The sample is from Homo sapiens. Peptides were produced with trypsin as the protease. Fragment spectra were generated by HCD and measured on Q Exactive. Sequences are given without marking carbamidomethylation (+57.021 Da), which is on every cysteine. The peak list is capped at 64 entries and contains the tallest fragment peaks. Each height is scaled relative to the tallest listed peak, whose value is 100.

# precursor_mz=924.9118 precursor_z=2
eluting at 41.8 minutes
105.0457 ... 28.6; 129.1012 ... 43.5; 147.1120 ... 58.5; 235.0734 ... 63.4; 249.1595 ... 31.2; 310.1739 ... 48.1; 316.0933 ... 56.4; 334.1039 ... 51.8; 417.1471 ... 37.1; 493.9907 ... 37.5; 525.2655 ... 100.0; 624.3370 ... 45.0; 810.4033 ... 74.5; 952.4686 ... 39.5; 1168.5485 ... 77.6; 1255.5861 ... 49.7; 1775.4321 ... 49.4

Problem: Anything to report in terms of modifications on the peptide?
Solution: Affirmative: oxidation on M4.

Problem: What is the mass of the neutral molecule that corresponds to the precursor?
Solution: It is 1847.809 Da, since (m/z − 1.00728) × 2 gives that value.

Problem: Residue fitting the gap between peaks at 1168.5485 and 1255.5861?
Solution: Gap: 87.0376 | Match: serine (S) | Residue mass: 87.0320

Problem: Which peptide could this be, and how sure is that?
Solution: MDSM[Oxidation]LSSEAAWVSQYK 98%

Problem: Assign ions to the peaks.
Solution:
y1-H2O+	129.1012
y1+	147.1120
internal SM[Oxidation]	235.0734
y2+	310.1739
b3-H2O+	316.0933
b3+	334.1039
y4+	525.2655
y5+	624.3370
y6+	810.4033
y8+	952.4686
y10+	1168.5485
y11+	1255.5861

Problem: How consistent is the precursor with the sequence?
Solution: The theoretical m/z is 924.9108, which gives an error of +1.1 ppm.